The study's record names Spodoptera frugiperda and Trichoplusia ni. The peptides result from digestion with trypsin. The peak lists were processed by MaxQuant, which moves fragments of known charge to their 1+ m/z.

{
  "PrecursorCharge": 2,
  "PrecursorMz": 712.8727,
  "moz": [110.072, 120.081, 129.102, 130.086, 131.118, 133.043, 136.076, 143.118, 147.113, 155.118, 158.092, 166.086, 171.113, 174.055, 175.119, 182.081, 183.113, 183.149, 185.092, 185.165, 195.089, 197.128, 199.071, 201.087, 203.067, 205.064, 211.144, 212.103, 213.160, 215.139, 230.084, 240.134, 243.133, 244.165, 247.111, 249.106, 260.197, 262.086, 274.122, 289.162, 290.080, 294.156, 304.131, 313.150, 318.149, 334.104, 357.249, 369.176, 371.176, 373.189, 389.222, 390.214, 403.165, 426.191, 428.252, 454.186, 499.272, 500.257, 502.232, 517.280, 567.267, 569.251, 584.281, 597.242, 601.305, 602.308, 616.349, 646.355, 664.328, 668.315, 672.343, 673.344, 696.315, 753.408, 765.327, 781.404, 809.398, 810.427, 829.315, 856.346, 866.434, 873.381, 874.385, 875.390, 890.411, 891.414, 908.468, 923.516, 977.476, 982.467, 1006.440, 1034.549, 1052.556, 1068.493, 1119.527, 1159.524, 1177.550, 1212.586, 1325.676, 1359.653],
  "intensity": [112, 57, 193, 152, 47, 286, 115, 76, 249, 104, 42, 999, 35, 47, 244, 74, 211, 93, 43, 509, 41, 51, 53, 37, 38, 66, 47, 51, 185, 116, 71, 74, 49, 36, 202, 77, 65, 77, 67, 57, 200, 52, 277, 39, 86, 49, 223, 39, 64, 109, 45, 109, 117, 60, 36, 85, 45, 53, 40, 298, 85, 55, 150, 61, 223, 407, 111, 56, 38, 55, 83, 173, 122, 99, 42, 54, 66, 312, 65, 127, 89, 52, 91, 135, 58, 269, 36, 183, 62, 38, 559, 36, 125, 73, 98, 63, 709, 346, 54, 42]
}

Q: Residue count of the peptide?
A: 12 residues.

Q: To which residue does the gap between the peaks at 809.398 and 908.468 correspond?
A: Between the peaks lies a gap of 99.070, matching valine (V), for which the residue mass is 99.068.

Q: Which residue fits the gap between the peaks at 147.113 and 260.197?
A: A residue mass of 113.084, that of leucine or isoleucine (L/I), matches the observed gap of 113.084.

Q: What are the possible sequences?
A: VLC(+57.02)ELGHVC(+57.02)PLK [near certain]

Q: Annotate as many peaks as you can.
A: 147.113 -> y1; 260.197 -> y2; 357.249 -> y3; 517.280 -> y4; 616.349 -> y5; 753.408 -> y6; 810.427 -> y7; 923.516 -> y8; 1052.556 -> y9; 1212.586 -> y10; 1325.676 -> y11; 213.160 -> b2; 373.189 -> b3; 502.232 -> b4; 672.343 -> b6; 809.398 -> b7; 908.468 -> b8; 1068.493 -> b9; 129.102 -> y1-H2O; 130.086 -> y1-NH3; 499.272 -> y4-H2O; 500.257 -> y4-NH3; 1034.549 -> y9-H2O; 185.165 -> a2; 781.404 -> a7; 294.156 -> int. GHV; 371.176 -> int. C(+57.02)PL; 403.165 -> int. LC(+57.02)E; 454.186 -> int. GHVC(+57.02); 110.072 -> immonium H; 133.043 -> immonium C(cam)

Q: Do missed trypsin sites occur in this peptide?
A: There are none.

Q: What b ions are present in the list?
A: b2, b3, b4, b6, b7, b8 and b9.

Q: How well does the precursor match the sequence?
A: Taking 712.8731 as the calculated m/z, the error equals -0.5 ppm.

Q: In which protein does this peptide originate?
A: NFX1-type zinc finger-containing protein 1 isoform X1 (LOC118268862, A0A9R0EJV6, Spodoptera frugiperda), residues 1276 to 1287 (shared; other genes: 1).